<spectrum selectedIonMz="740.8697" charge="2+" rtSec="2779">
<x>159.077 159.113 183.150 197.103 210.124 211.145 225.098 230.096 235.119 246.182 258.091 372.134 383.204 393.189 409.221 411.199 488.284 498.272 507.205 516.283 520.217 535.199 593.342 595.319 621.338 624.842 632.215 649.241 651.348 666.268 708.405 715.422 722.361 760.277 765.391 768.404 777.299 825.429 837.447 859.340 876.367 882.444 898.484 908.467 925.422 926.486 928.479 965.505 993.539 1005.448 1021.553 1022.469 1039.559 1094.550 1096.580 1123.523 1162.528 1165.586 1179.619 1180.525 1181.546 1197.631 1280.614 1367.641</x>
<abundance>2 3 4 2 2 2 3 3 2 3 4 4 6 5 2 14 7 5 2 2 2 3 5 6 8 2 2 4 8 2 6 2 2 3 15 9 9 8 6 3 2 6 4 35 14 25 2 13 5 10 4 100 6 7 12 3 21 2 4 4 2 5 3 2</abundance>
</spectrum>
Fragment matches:
mz,ion
409.221,y3
595.319,y5
708.405,y6
837.447,y7
965.505,y8
1094.550,y9
1165.586,y10
1280.614,y11
1367.641,y12
Putative peptide: LSDAEQELSVAYR
Posterior probability: 0.90
Other possibilities: none found
Modifications: none
Molecular formula: C63H101N17O24
Monoisotopic mass: 1479.7205 Da
Share of listed intensity explained: 10%
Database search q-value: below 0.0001
Precursor neutral mass: 1479.725 Da
Order taken from the database: S9-V10, A11-R13

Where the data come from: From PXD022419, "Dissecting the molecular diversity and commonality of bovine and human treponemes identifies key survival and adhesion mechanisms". Experimental condition: organism: Treponema phagedenis; material: cell pellet. Proteolysis: trypsin. For these measurements the instrument was Q Exactive.